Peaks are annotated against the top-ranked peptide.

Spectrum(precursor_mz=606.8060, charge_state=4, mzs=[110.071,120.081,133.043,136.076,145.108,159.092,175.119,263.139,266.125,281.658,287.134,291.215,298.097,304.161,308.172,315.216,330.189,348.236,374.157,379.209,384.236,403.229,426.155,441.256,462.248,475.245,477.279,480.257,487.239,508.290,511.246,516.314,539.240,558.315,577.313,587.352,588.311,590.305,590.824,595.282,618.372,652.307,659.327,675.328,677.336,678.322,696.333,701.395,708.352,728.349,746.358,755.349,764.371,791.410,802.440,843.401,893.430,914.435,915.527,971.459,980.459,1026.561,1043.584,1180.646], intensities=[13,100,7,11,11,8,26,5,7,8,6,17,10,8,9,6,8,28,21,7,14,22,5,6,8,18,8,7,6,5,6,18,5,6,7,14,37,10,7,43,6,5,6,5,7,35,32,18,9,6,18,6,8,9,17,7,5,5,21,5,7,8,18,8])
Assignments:
175.12: y1
304.16: y2
403.23: y3
516.31: y4
587.35: y5
701.40: y6
802.44: y7
915.53: y8
1043.58: y9
1180.65: y10
590.82: y10^2+
791.41: y14^2+
308.17: b1
379.21: b2
480.26: b3
595.28: b4
696.33: b5
843.40: b6
914.44: b7
971.46: b8
755.35: b12^2+
287.13: y2-NH3
1026.56: y9-NH3
462.25: b3-H2O
678.32: b5-H2O
266.13: HQ internal
298.10: C[Carbamidomethyl]H internal
426.16: C[Carbamidomethyl]HQ internal
539.24: LC[Carbamidomethyl]HQ internal
110.07: immonium H
120.08: immonium F
133.04: immonium C(cam)
136.08: immonium Y
145.11: intact tag
Call: [iTRAQ4plex]-YATDTFAGLC[Carbamidomethyl]HQLTNALVER - 0.99
Modified residues: an iTRAQ 4-plex tag on the N-terminus and carbamidomethylation on C10
Error: -3.1 ppm
Order not shown by the fragments: L9-C10

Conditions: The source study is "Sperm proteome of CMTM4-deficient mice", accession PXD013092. Source organism: Mus musculus. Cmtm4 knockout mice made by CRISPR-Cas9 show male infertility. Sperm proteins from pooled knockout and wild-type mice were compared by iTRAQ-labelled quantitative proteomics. Protease for the digest: trypsin. Acquisition instrument: Q Exactive.